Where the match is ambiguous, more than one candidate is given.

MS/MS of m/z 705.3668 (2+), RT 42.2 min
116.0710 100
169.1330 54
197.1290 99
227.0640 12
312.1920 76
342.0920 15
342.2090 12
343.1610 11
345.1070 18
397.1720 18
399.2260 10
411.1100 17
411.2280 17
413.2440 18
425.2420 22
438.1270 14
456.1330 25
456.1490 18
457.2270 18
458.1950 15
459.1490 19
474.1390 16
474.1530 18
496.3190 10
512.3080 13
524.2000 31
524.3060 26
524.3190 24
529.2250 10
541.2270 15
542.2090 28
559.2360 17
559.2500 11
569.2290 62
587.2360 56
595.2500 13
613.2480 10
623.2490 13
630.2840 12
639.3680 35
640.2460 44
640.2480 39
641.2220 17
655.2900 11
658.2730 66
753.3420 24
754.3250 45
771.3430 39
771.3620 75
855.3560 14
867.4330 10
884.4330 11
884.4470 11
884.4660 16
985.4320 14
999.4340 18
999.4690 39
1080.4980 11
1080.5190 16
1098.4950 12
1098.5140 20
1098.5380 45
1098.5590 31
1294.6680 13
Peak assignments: 116.0710: y1, 312.1920: y3, 639.3680: y6, 474.1530: b4, 587.2360: b5, 658.2730: b6, 771.3430: b7, 884.4330: b8, 999.4690: b9, 1098.5380: b10, 1294.6680: b12, 197.1290: y2-H2O, 227.0640: b2-H2O, 342.0920: b3-H2O, 456.1330: b4-H2O, 569.2290: b5-H2O, 640.2480: b6-H2O, 753.3420: b7-H2O, 754.3250: b7-NH3, 867.4330: b8-NH3, 1080.5190: b10-H2O, 559.2360: a5, 630.2840: a6, 342.2090: int. IID, 343.1610: int. DNI, 345.1070: int. DDN, 411.2280: int. DVPV, 413.2440: int. AIID, 425.2420: int. IDVP, 458.1950: int. DDNI
Hits:
1) EDDNIAIIDVPVP: 99%
Elemental formula: C62H100N14O23
Monoisotopic mass: 1408.7086 Da
Precursor error: +7.4 ppm
Matched intensity: 59%
Protein's organism: Homo sapiens
Measured neutral mass: 1408.719 Da
Order not shown by the fragments: E1-N4, P11-V12

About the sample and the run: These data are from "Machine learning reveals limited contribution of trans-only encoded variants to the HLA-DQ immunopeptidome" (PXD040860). The sample originates from Homo sapiens. HLA-DQ-bound peptides were purified with an HLA-DQ-specific antibody from 16 HLA-homozygous B lymphoblastoid cell lines covering 14 frequent HLA-DQ molecules. The data were used to train and evaluate a peptide presentation predictor and to test whether trans-only HLA-DQ alpha/beta variants contribute to the HLA-DQ immunopeptidome. Each cell line's eluate was fractionated by reversed-phase HPLC, and each fraction was run separately. Sample details: run type: fraction series; strain: IHW09063; material: HLA-homozygous B lymphoblastoid cells; medium: RPMI with 15% fetal bovine serum and sodium pyruvate; extract: HLA-DQ-bound peptides (SPVL3 antibody affinity eluate); fraction: RP-HPLC fraction 25. The peptides went into the measurement without being digested by a protease. Acquired on TripleTOF 5600.